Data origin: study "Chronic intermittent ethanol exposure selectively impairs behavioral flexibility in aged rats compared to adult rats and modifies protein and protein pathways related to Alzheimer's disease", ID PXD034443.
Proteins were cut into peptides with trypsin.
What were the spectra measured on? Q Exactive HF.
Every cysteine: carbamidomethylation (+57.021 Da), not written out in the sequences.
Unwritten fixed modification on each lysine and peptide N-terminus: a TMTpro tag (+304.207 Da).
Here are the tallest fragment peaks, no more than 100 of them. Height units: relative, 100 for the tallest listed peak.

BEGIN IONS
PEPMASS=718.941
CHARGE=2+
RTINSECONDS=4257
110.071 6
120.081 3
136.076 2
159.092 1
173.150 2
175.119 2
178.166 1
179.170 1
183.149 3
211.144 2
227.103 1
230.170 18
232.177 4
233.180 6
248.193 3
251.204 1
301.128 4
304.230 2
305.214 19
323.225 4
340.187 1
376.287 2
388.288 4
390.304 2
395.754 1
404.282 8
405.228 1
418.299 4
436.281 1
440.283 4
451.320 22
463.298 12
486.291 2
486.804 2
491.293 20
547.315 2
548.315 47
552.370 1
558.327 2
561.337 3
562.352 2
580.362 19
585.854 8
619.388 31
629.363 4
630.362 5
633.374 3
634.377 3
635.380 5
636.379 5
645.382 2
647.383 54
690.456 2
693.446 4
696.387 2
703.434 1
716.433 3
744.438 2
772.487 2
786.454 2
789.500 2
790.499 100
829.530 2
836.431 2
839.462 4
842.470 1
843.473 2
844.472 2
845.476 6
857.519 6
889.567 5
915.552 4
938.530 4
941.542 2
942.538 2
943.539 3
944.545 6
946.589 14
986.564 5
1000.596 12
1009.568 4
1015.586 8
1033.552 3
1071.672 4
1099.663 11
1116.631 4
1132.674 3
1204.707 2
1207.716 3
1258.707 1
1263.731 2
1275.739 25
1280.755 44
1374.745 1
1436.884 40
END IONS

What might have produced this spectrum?
WGVPIEK
Conf.: 0.99

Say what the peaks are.
159.092 immonium W; 183.149 int PI-CO; 211.144 int PI; 305.214 whole tag; 340.187 int PIE; 395.754 y4++; 436.281 y5-H2O++; 451.320 y1+; 463.298 a1+; 491.293 b1+; 548.315 b2+; 562.352 y2-H2O+; 580.362 y2+; 619.388 a3+; 647.383 b3+; 693.446 y3+; 744.438 b4+; 772.487 y4-H2O+; 790.499 y4+; 829.530 a5+; 857.519 b5+; 889.567 y5+; 946.589 y6+; 986.564 b6+; 1436.884 prec+

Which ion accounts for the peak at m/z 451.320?
Peak m/z 451.320 -> y1+: the last residue (K), charge 1+.